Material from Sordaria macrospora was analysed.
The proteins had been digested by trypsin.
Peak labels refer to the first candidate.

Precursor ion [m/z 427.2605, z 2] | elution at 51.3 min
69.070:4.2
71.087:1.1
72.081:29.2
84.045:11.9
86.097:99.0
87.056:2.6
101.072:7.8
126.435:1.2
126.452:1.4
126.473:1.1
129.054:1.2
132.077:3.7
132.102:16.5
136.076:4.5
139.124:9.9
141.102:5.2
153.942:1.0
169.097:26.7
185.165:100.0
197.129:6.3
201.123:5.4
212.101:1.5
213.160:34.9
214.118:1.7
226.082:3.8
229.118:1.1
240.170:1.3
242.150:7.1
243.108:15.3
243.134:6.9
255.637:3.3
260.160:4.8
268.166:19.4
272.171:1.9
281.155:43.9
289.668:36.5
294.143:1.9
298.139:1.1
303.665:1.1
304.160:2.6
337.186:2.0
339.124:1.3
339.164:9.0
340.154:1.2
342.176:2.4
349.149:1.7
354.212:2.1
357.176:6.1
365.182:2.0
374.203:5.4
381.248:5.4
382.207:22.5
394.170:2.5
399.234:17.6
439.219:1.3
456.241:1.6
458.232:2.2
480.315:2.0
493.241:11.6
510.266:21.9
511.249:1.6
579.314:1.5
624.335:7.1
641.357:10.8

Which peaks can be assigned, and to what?
132.102 is y1, 260.160 is y2, 374.203 is y3, 641.357 is y6, 213.160 is b2, 381.248 is b4, 480.315 is b5, 242.150 is y2-H2O, 243.134 is y2-NH3, 357.176 is y3-NH3, 456.241 is y4-NH3, 624.335 is y6-NH3, 185.165 is a2, 141.102 is internal-PA-CO, 169.097 is internal-PA, 197.129 is internal-VP, 214.118 is internal-VN, 243.108 is internal-NQ, 268.166 is internal-VPA, 342.176 is internal-VNQ, 382.207 is internal-PAVN, 510.266 is internal-PAVNQ, 72.081 is V immonium, 84.045 is Q-NH3 immonium, 86.097 is L/I immonium, 87.056 is N immonium, 101.072 is Q immonium

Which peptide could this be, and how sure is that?
IVPAVNQI (near certain, 98%)

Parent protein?
NADP-dependent oxidoreductase domain-containing protein (SMACR_01090, A0A8S8ZGU4), residues 194 to 201 (other genes whose proteins hold it: 1).

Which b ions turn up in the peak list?
b2, b4 and b5.